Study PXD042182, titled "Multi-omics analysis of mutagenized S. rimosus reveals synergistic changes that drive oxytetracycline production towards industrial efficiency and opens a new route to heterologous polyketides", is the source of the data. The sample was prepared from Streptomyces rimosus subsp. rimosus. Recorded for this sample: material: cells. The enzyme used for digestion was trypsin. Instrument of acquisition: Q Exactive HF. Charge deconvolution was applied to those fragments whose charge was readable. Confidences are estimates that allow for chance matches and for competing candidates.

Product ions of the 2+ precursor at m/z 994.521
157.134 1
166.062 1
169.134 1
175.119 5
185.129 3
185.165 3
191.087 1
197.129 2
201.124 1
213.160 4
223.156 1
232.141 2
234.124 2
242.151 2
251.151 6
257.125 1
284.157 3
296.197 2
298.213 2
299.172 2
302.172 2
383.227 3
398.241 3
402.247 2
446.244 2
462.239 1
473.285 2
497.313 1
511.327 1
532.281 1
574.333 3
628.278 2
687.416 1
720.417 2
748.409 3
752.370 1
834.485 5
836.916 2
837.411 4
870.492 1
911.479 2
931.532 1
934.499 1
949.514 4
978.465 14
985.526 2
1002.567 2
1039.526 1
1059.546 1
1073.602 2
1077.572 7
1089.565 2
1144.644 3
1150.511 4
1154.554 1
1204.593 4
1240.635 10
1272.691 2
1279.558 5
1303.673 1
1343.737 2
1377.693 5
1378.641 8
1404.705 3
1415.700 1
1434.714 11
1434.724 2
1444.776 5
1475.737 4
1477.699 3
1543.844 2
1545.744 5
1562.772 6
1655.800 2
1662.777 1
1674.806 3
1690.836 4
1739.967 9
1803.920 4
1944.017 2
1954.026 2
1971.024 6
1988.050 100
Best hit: ALIQQGHYQDFLTAGVAR
Probability: 0.99
PTMs: none; Calculated mass: 1987.0276 Da; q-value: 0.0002; Species: Streptomyces rimosus; Measured neutral mass: 1987.027 Da
Annotated peaks: 175.119 -> y1, 402.247 -> y4, 473.285 -> y5, 574.333 -> y6, 687.416 -> y7, 834.485 -> y8, 949.514 -> y9, 1077.572 -> y10, 1240.635 -> y11, 1377.693 -> y12, 1434.714 -> y13, 1562.772 -> y14, 1690.836 -> y15, 1803.920 -> y16, 185.129 -> b2, 298.213 -> b3, 748.409 -> b7, 911.479 -> b8, 1039.526 -> b9, 1154.554 -> b10, 1545.744 -> y14-NH3, 836.916 -> y15-H2O++, 837.411 -> y15-NH3++, 157.134 -> a2, 720.417 -> a7, 985.526 -> p-H2O++, 1988.050 -> p, 299.172 -> int. AGVA